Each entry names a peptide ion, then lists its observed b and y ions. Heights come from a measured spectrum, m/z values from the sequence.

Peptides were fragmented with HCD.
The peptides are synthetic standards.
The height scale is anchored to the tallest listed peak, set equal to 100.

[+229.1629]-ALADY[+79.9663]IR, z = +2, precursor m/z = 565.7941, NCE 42
(175.119 66) <y1>
(288.203 7) <y2>
(301.207 37) <b1>
(414.291 26) <b2>
(485.328 16) <b3>
(531.233 47) <y3>
(600.355 100) <b4>
(646.260 7) <y4>
(717.297 13) <y5>
(830.381 14) <y6>
(843.385 22) <b5>

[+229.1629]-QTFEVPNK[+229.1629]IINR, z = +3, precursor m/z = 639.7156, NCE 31
(120.081 4) <imm(F)>
(145.085 1) <y2^2>
(175.119 33) <y1>
(289.162 5) <y2>
(358.229 25) <b1>
(402.246 8) <y3>
(436.798 3) <y5^2>
(459.276 14) <b2>
(515.330 6) <y4>
(542.345 60) <y7^2>
(591.880 90) <y8^2>
(606.345 14) <b3>
(656.401 10) <y9^2>
(701.908 35) <b8^2>
(729.935 24) <y10^2>
(735.387 100) <b4>
(758.450 45) <b9^2>
(780.459 72) <y11^2>
(814.992 35) <b10^2>
(834.456 57) <b5>
(872.014 76) <b11^2>
(986.631 5) <y6>
(1045.552 3) <b7>
(1083.684 42) <y7>
(1182.752 6) <y8>
(1311.795 5) <y9>
(1559.911 3) <y11>

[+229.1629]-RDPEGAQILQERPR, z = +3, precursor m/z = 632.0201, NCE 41
(175.119 100) <y1>
(193.639 11) <b1^2>
(214.640 19) <y3^2>
(251.153 47) <b2^2>
(272.172 46) <y2>
(343.191 3) <y5^2>
(364.200 15) <b4^2>
(386.271 20) <b1>
(392.711 20) <b5^2>
(399.733 8) <y6^2>
(492.259 87) <b7^2>
(501.298 36) <b2>
(520.304 3) <y8^2>
(548.801 25) <b8^2>
(557.315 8) <y4>
(584.333 14) <y10^2>
(605.343 12) <b9^2>
(669.372 15) <b10^2>
(685.374 19) <y5>
(697.381 50) <y12^2>
(727.394 8) <b4>
(733.894 4) <b11^2>
(784.415 9) <b5>
(798.458 21) <y6>
(811.944 4) <b12^2>
(855.452 23) <b6>
(911.542 7) <y7>
(983.511 22) <b7>
(1096.595 4) <b8>

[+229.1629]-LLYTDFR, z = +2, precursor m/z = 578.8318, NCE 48
(175.119 42) <y1>
(322.187 100) <y2>
(343.254 37) <b1>
(437.214 1) <y3>
(456.338 21) <b2>
(619.402 5) <b3>
(720.449 1) <b4>
(835.476 3) <b5>

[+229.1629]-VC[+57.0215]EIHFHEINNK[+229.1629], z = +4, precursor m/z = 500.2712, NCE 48
(329.239 36) <b1>
(376.276 36) <y1>
(434.731 41) <b5^2>
(489.269 38) <b2>
(490.319 19) <y2>
(508.265 8) <b6^2>
(576.795 4) <b7^2>
(604.362 19) <y3>
(618.312 100) <b3>
(641.316 3) <b8^2>
(731.396 80) <b4>
(868.455 33) <b5>
(1015.523 10) <b6>

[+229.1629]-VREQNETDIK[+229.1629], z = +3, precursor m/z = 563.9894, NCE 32
(243.174 2) <b2^2>
(245.184 1) <y2^2>
(307.695 7) <b3^2>
(329.239 3) <b1>
(371.724 6) <b4^2>
(376.276 33) <y1>
(428.746 7) <b5^2>
(489.360 56) <y2>
(493.267 31) <b6^2>
(543.791 11) <b7^2>
(601.304 100) <b8^2>
(604.387 26) <y3>
(614.382 3) <b3>
(657.846 9) <b9^2>
(681.365 2) <y9^2>
(705.434 26) <y4>
(834.477 5) <y5>
(948.520 3) <y6>
(985.526 3) <b6>
(1076.578 2) <y7>
(1201.601 8) <b8>
(1314.685 3) <b9>

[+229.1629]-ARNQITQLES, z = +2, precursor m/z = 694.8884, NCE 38
(301.207 6) <b1>
(348.177 6) <y3>
(406.751 19) <b5^2>
(457.274 33) <b6^2>
(521.304 100) <b7^2>
(571.351 9) <b3>
(699.410 16) <b4>
(812.494 16) <b5>
(913.542 17) <b6>
(1041.600 14) <b7>
(1088.569 3) <y9>

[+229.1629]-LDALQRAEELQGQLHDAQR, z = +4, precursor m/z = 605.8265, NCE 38
(175.119 17) <y1>
(303.178 4) <y2>
(313.654 58) <y5^2>
(343.254 4) <b1>
(370.196 14) <y6^2>
(374.215 44) <y3>
(458.281 23) <b2>
(462.736 8) <y8^2>
(463.785 7) <b6^2>
(489.242 61) <y4>
(499.303 3) <b7^2>
(526.765 1) <y9^2>
(529.318 13) <b3>
(563.825 19) <b8^2>
(583.307 3) <y10^2>
(626.300 70) <y5>
(628.346 100) <b9^2>
(642.402 8) <b4>
(644.688 2) <b15^3>
(647.829 2) <y11^2>
(655.008 4) <y17^3>
(683.031 9) <b16^3>
(684.888 58) <b10^2>
(706.710 3) <b17^3>
(739.385 27) <y6>
(747.868 1) <y13^2>
(748.917 30) <b11^2>
(770.461 3) <b5>
(777.428 33) <b12^2>
(841.457 49) <b13^2>
(867.443 3) <y7>
(897.999 11) <b14^2>
(924.465 12) <y8>
(1039.522 2) <y18^2>
(1052.523 2) <y9>

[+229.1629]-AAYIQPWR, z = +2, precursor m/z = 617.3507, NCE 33
(175.119 93) <y1>
(301.207 48) <b1>
(361.198 3) <y2>
(372.244 40) <b2>
(458.251 29) <y3>
(535.308 82) <b3>
(586.310 9) <y4>
(648.392 71) <b4>
(699.394 12) <y5>
(776.450 100) <b5>
(862.457 16) <y6>
(873.503 3) <b6>
(933.494 27) <y7>
(1059.583 12) <b7>

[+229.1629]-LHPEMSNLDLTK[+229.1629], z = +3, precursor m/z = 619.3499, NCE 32
(343.254 24) <b1>
(353.708 65) <b4^2>
(376.276 71) <y1>
(419.228 31) <b5^2>
(462.744 12) <b6^2>
(477.323 100) <y2>
(480.313 96) <b2>
(519.766 43) <b7^2>
(576.308 22) <b8^2>
(590.407 67) <y3>
(633.821 49) <b9^2>
(705.434 100) <y4>
(818.518 18) <y5>
(837.449 8) <b5>
(932.561 8) <y6>
(1019.593 12) <y7>
(1038.524 8) <b7>
(1150.634 6) <y8>

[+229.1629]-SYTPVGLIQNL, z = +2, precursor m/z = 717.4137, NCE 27
(132.102 5) <y1>
(246.145 24) <y2>
(374.203 24) <y3>
(487.287 11) <y4>
(581.313 20) <b3>
(777.434 31) <b5>
(834.456 47) <b6>
(947.540 100) <b7>
(1060.624 65) <b8>
(1188.683 28) <b9>

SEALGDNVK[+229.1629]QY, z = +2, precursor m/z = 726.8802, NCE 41
(182.081 4) <y1>
(217.082 100) <b2>
(288.119 41) <b3>
(667.398 35) <y3>
(766.466 7) <y4>
(880.509 11) <y5>
(995.536 6) <y6>
(1052.557 19) <y7>
(1165.641 3) <y8>

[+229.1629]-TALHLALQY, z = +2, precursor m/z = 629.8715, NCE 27
(182.081 2) <y1>
(310.140 15) <y2>
(326.703 27) <b4^2>
(383.245 35) <b5^2>
(402.255 1) <b2>
(418.763 100) <b6^2>
(423.224 7) <y3>
(475.305 64) <b7^2>
(494.261 2) <y4>
(515.339 10) <b3>
(539.335 93) <b8^2>
(607.345 6) <y5>
(652.398 23) <b4>
(744.404 2) <y6>
(765.482 22) <b5>
(836.519 31) <b6>
(949.603 31) <b7>